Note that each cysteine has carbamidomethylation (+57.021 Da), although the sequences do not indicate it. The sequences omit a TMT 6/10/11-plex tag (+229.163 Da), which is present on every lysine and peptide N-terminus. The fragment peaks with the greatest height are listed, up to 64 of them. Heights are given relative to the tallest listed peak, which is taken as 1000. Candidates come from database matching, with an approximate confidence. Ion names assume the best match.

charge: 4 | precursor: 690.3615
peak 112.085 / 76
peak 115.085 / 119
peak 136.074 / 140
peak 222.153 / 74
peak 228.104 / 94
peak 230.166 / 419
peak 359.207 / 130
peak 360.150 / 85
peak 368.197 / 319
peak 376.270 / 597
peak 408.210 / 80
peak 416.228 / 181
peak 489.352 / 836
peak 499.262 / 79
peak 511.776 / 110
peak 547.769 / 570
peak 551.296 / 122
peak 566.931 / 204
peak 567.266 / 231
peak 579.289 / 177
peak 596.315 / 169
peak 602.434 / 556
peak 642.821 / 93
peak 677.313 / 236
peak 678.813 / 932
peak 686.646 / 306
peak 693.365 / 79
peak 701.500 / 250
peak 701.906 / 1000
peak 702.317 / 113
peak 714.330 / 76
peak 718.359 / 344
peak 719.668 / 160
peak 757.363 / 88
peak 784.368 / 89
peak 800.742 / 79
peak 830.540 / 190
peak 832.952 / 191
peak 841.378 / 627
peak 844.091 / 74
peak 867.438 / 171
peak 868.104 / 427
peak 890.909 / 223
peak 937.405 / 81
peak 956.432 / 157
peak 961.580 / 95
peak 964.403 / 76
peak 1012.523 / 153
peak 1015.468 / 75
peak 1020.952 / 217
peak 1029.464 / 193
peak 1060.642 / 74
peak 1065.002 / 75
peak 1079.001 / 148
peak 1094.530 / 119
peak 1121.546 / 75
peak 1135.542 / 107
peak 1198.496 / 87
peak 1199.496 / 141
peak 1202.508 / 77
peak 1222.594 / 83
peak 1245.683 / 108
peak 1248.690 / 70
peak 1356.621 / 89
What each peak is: 376.270 -> y1; 489.352 -> y2; 602.434 -> y3; 701.500 -> y4; 830.540 -> y5; 961.580 -> y6; 1060.642 -> y7; 701.906 -> y10++; 832.952 -> y12++; 1012.523 -> y15++; 800.742 -> y18+++; 359.207 -> b1; 416.228 -> b2; 579.289 -> b3; 368.197 -> b4++; 1094.530 -> b7; 547.769 -> b7++; 1356.621 -> b9; 678.813 -> b9++; 714.330 -> b10++; 566.931 -> b12+++; 1029.464 -> b15++; 686.646 -> b15+++; 1079.001 -> b16++; 719.668 -> b16+++; 1135.542 -> b17++; 757.363 -> b17+++; 718.359 -> b4-NH3; 408.210 -> b5-NH3++; 841.378 -> b12-NH3++; 890.909 -> b13-NH3++; 956.432 -> b14-NH3++; 1020.952 -> b15-NH3++; 551.296 -> a3; 360.150 -> internal-PFD; 112.085 -> Imm-R-NH3; 136.074 -> Imm-Y; 230.166 -> cleaved tag; 567.266 -> b12+++ iso1
Candidate: EGYRPFDFDARDVMEVILK
Confidence in the match: near certain
PTMs: only the fixed ones
Monoisotopic mass: 2757.4566 Da
Matched intensity: 79%
Backbone bonds with an ion: 14 of 18
Protein match: L-2-hydroxyglutarate dehydrogenase, mitochondrial (L2hgdh, Q91YP0)
Position in protein: 337-355
Order taken from the database: P5-D7, F8-D9, R11-D12

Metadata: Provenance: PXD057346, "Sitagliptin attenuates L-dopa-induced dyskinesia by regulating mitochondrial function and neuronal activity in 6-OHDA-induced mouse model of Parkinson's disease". Sample from Mus musculus. Conditions of this sample: run type: fraction series; material: striatum; mixed conditions: vehicle + L-dopa and sitagliptin + L-dopa; fraction: fraction 11. Digestion: trypsin. The instrument was Orbitrap Exploris 240, and the fragmentation method was HCD.